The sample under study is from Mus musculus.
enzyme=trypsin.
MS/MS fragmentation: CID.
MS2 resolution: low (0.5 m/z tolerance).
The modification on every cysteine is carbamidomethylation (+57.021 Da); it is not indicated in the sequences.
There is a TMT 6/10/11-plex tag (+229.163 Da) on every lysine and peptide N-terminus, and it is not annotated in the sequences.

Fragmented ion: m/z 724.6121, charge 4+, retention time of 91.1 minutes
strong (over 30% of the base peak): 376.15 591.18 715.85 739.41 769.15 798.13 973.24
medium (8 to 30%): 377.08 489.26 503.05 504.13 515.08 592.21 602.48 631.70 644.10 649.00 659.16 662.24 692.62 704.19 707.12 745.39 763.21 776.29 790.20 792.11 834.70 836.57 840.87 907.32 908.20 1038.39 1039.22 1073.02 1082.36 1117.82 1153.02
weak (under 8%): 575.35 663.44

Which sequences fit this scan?
ILQDYVEHQVDDEMMSAASQK, probability 99%

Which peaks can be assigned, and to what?
376.15,y1
504.13,y2
591.18,y3
662.24,y4
1082.36,y8
834.70,y13++
907.32,b13++
973.24,b14++
1038.39,b15++
1117.82,b17++
1153.02,b18++
776.29,b11-H2O++
1073.02,b16-H2O++
377.08,y1 13C
592.21,y3 13C
663.44,y4 13C

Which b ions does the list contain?
b13, b14, b15, b17 and b18.